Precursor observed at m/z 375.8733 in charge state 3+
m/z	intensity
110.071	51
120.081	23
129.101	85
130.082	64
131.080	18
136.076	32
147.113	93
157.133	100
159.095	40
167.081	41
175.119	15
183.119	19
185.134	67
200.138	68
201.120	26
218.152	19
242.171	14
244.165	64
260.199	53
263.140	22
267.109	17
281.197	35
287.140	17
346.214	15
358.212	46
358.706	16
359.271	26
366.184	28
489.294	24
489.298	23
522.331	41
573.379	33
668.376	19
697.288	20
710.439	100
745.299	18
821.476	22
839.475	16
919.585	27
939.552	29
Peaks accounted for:
147.113 → y1 +K
260.199 → y2 +L
359.271 → y3 +V
668.376 → y6 +DGH
129.101 → y1-H2O
110.071 → imm H
Putative IDs: {"LWSADGHVLK": 0.90}
Modifications: none
Chemical formula: C52H80N14O14
Calculated monoisotopic mass: 1124.5978 Da
Share of listed intensity explained: 22%
Bonds covered: 4 of 9
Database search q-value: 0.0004
Residues whose order the peaks leave open: L1-A4, D5-H7

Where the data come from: For digestion, trypsin was used.